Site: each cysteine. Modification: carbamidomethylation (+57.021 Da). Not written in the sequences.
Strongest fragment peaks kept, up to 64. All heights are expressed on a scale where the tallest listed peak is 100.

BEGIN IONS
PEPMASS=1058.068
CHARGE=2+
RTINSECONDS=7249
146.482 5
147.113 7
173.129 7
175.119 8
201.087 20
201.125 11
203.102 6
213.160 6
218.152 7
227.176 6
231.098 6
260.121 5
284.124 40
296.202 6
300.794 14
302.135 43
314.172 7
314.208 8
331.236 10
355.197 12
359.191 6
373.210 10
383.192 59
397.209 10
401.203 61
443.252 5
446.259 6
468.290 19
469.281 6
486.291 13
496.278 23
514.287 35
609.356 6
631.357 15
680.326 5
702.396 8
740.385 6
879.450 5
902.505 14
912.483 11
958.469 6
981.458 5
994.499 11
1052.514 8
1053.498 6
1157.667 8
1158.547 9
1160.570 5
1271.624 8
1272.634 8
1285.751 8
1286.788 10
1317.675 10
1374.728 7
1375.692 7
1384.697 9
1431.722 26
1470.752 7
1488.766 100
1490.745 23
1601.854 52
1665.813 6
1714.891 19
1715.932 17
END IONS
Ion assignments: 147.113 = y1 +K, 218.152 = y2 +A, 331.236 = y3 +L, 468.290 = y4 +H, 631.357 = y5 +Y, 702.396 = y6 +A, 902.505 = y8 +SL, 1157.667 = y11 +VGV, 1317.675 = y12 +C, 1374.728 = y13 +G, 1431.722 = y14 +G, 1488.766 = y15 +G, 1601.854 = y16 +I, 201.087 = b2 +AE, 302.135 = b3 +T, 401.203 = b4 +V, 514.287 = b5 +I, 958.469 = b10, 201.125 = y2-NH3, 314.208 = y3-NH3, 1470.752 = y15-H2O, 284.124 = b3-H2O, 383.192 = b4-H2O, 496.278 = b5-H2O, 609.356 = b6-H2O, 373.210 = a4, 486.291 = a5, 203.102 = internal ET-CO, 213.160 = internal VI, 227.176 = internal II, 231.098 = internal ET, 443.252 = internal ETVI
Ranked matches:
1. AETVIIGGGCVGVSLAYHLAK (confidence 0.99)
Modifications: only the fixed ones | Molecular formula: C94H155N25O28S | Matched intensity: 70% | Backbone bonds with an ion: 16 of 20 | Precursor neutral mass: 2114.121 Da | Order taken from the database: A1-E2, V11-V13, S14-L15

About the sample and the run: The sample originates from Rattus norvegicus. Conditions of this sample: strain: Sprague-Dawley; material: liver; treatment: disulfiram; dose: 100 mg/kg body weight; medium: standard diet; time: 12 weeks. The digesting enzyme was trypsin. Fragmentation was carried out by HCD, with Q Exactive as the instrument.